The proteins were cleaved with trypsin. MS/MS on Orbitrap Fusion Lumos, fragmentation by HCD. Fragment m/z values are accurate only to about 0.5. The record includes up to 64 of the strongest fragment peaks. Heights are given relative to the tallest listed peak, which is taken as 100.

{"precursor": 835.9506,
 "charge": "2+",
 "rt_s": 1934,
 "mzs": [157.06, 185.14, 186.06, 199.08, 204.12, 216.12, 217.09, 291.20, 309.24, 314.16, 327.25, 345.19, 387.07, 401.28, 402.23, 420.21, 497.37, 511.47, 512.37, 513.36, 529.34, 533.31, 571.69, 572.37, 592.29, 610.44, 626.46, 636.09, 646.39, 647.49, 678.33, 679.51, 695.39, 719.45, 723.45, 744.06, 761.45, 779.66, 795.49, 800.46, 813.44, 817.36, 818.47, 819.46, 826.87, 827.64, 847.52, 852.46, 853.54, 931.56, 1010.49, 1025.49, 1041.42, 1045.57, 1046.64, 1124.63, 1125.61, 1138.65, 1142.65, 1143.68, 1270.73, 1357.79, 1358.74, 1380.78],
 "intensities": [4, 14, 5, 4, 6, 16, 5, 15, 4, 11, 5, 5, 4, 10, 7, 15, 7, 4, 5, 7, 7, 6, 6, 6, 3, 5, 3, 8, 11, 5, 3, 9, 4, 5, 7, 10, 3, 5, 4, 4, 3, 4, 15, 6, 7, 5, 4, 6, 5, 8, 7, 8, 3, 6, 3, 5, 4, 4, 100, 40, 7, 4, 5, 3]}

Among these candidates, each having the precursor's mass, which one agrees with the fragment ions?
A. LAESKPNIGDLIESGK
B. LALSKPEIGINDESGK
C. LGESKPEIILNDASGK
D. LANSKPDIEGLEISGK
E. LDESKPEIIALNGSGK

Answer: A
Match counts for b and y ions: 27 for A, 13 for B, 6 for C, 12 for D and 7 for E.

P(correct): 99%
Labelled peaks: 157.06 [a2]; 185.14 [b2]; 204.12 [y2]; 291.20 [y3]; 314.16 [b3]; 401.28 [b4]; 420.21 [y4]; 512.37 [b5-17]; 529.34 [b5]; 533.31 [y5]; 626.46 [b6]; 646.39 [y6]; 647.49 [y6+i]; 679.51 [y13^2]; 723.45 [b7-17]; 744.06 [y14^2]; 761.45 [y7]; 800.46 [y8-18]; 818.47 [y8]; 819.46 [y8+i]; 853.54 [b8]; 931.56 [y9]; 1025.49 [b10]; 1045.57 [y10]; 1046.64 [y10+i]; 1124.63 [y11-18]; 1138.65 [b11]; 1142.65 [y11]; 1143.68 [y11+i]; 1270.73 [y12]; 1357.79 [y13]; 1358.74 [y13+i]; 1380.78 [b13]